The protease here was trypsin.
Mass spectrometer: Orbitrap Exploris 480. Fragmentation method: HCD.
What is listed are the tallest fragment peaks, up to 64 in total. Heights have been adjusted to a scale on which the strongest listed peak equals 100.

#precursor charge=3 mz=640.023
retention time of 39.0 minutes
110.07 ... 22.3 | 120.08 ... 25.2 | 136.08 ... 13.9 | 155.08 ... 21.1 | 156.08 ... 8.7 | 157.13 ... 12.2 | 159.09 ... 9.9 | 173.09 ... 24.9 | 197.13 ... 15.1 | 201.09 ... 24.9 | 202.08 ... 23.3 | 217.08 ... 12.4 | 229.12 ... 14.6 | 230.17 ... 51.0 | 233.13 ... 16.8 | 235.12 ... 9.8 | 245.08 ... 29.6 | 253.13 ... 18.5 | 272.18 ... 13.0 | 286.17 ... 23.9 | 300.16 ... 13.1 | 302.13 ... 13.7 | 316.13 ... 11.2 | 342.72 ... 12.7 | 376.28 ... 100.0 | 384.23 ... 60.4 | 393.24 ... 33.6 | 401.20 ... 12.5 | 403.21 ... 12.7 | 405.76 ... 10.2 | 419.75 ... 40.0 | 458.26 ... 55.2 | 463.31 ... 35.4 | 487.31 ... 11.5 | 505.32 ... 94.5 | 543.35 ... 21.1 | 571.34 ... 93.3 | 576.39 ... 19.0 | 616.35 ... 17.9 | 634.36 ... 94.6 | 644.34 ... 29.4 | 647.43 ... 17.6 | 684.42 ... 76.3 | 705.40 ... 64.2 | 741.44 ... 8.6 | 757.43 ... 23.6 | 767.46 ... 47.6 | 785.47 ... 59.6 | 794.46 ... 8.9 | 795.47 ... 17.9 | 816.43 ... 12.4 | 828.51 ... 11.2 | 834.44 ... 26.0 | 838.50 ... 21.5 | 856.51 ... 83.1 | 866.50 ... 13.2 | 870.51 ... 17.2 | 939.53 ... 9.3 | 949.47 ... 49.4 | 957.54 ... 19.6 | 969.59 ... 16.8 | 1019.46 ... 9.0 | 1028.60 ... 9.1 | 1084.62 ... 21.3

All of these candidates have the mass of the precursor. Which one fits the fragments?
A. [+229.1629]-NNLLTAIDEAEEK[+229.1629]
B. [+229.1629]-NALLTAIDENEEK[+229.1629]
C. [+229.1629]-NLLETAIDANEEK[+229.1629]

The answer is A. Tally of matched b and y ions: 13 for A, 3 for B and 3 for C.

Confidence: very high
Assigned peaks: 376.28 (y1), 634.36 (y3), 505.32 (y2), 571.34 (b3), 856.51 (b6), 684.42 (b4), 705.40 (y4), 785.47 (b5), 458.26 (b2), 230.17 (intact tag), 949.47 (y6), 767.46 (b5-H2O), 245.08 (int(DE)), 834.44 (y5), 173.09 (int(TA)), 201.09 (int(EA)), 286.17 (int(LTA)), 838.50 (b6-H2O), 1084.62 (b8), 155.08 (int(TA-H2O)), 543.35 (a3), 616.35 (y3-H2O), 969.59 (b7), 229.12 (int(ID)), 300.16 (int(AID)), 401.20 (int(TAID)), 816.43 (y5-H2O), 217.08 (int(DE-CO)), 487.31 (y2-H2O), 828.51 (a6)